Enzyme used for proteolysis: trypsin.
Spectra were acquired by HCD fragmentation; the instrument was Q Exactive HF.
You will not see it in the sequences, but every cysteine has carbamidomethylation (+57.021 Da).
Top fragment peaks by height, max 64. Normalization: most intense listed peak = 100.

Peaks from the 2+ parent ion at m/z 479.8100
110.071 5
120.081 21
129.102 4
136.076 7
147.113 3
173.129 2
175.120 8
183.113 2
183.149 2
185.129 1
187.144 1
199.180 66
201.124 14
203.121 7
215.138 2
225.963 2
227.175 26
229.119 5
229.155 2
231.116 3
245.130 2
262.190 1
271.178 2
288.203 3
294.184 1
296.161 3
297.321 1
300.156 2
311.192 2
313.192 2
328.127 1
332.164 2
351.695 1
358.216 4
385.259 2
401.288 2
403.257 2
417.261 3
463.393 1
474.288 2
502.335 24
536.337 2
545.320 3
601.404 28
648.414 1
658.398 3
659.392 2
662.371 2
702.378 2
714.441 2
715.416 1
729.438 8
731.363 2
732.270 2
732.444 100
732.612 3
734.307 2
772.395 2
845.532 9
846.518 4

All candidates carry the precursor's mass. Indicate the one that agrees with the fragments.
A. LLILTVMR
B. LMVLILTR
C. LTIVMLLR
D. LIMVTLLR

D; LIMVTLLR. Per candidate, the matched b and y ions number 4 for A, 4 for B, 5 for C and 9 for D.

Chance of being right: 0.99
Assignments:
* 173.13 = int VT-CO
* 175.12 = y1
* 183.11 = int VT-H2O
* 187.14 = int TL-CO
* 199.18 = a2
* 201.12 = int VT
* 203.12 = int MV-CO
* 215.14 = int TL
* 227.18 = b2
* 231.12 = int MV
* 245.13 = int IM
* 271.18 = y2-NH3
* 288.20 = y2
* 332.16 = int MVT
* 358.22 = b3
* 401.29 = y3
* 502.34 = y4
* 601.40 = y5
* 714.44 = y6-H2O
* 715.42 = y6-NH3
* 732.44 = y6
* 845.53 = y7